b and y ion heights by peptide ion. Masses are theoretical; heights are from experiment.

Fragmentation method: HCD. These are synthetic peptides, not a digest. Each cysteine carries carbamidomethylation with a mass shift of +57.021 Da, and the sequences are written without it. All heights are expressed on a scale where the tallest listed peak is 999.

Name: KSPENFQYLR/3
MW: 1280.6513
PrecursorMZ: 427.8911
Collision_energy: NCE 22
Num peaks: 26
144.605 2 y2(2+)
157.097 2 b3(2+)
175.119 82 y1
216.134 62 b2
221.618 14 b4(2+)
226.137 44 y3(2+)
278.640 27 b5(2+)
288.203 182 y2
290.166 29 y4(2+)
313.187 20 b3
352.174 121 b6(2+)
363.700 116 y5(2+)
416.203 44 b7(2+)
420.722 7 y6(2+)
442.230 151 b4
451.266 999 y3
497.735 5 b8(2+)
533.769 36 y8(2+)
556.273 409 b5
577.285 10 y9(2+)
579.325 450 y4
703.341 155 b6
726.393 63 y5
831.400 32 b7
840.436 7 y6
994.463 4 b8

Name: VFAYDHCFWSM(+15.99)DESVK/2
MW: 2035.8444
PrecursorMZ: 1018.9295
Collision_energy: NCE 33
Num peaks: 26
147.113 589 y1
246.181 293 y2
247.144 999 b2
318.181 653 b3
333.213 516 y3
462.256 594 y4
577.283 240 y5
596.271 85 b5
721.297 263 y11(2+)
724.318 71 y6
733.330 388 b6
778.811 54 y12(2+)
788.305 45 b12(2+)
811.350 338 y7
860.343 135 y13(2+)
893.361 434 b7
895.861 227 y14(2+)
969.395 67 y15(2+)
997.430 227 y8
1040.429 445 b8
1144.498 238 y9
1226.509 363 b9
1304.529 192 y10
1313.541 74 b10
1441.588 51 y11
1575.603 80 b12

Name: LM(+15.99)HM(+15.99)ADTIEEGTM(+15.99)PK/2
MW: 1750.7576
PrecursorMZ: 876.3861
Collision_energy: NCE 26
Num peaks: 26
244.166 194 y2
261.127 47 b2
391.201 39 y3
398.186 116 b3
492.249 15 y4
545.221 116 b4
549.270 94 y5
616.258 68 b5
677.797 8 y12(2+)
678.313 77 y6
731.285 71 b6
746.326 999 y13(2+)
807.355 109 y7
819.844 77 y14(2+)
832.333 23 b7
920.439 61 y8
945.417 41 b8
1021.487 98 y9
1074.459 31 b9
1136.514 120 y10
1203.502 29 b10
1207.551 213 y11
1354.587 106 y12
1361.571 16 b12
1491.645 61 y13
1508.607 49 b13